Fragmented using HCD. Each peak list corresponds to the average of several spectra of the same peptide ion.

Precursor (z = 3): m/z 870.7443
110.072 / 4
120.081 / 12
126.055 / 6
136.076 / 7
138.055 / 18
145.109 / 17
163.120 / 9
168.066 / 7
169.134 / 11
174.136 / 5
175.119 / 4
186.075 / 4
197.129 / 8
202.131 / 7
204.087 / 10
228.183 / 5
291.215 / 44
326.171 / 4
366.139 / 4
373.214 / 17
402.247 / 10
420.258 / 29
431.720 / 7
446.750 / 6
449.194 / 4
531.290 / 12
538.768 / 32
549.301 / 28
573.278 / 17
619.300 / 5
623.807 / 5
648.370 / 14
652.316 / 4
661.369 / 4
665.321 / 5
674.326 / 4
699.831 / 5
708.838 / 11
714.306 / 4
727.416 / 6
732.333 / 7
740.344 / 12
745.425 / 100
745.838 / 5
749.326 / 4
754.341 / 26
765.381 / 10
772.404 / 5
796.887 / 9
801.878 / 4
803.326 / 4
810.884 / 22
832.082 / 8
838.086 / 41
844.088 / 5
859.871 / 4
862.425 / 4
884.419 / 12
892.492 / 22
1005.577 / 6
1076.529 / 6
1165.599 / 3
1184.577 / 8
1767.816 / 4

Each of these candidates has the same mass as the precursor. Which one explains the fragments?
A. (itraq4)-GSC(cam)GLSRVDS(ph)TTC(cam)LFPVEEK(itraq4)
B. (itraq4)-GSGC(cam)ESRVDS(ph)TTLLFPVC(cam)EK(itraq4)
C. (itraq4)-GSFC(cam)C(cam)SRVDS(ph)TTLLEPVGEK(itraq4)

(itraq4)-GSC(cam)GLSRVDS(ph)TTC(cam)LFPVEEK(itraq4) (A). For the b and y ions, the match counts are 19 for A, 3 for B and 3 for C.

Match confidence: strong
Fragment matches:
120.081  imm. F
145.109  cleaved tag
169.134  int PV-CO
174.136  a1
197.129  int PV
202.131  b1
291.215  y1
326.171  int PVE
373.214  y5^2
402.247  y2-H2O
420.258  y2
431.720  b7^2
446.750  y6^2
449.194  b3
531.290  y3-H2O
538.768  b9^2
549.301  y3
573.278  b10-H3PO4^2
619.300  b5
623.807  b11-H3PO4^2
648.370  y4
674.326  b12-H3PO4^2
714.306  b12-H2O^2
727.416  y5-H2O
745.425  y5
754.341  b13-H3PO4^2
803.326  b13^2
810.884  b14-H3PO4^2
838.086  p-H3PO4^3
859.871  b14^2
862.425  b7
884.419  b15-H3PO4^2
892.492  y6
1005.577  y7
1076.529  b9
1165.599  y8
1767.816  b15-H3PO4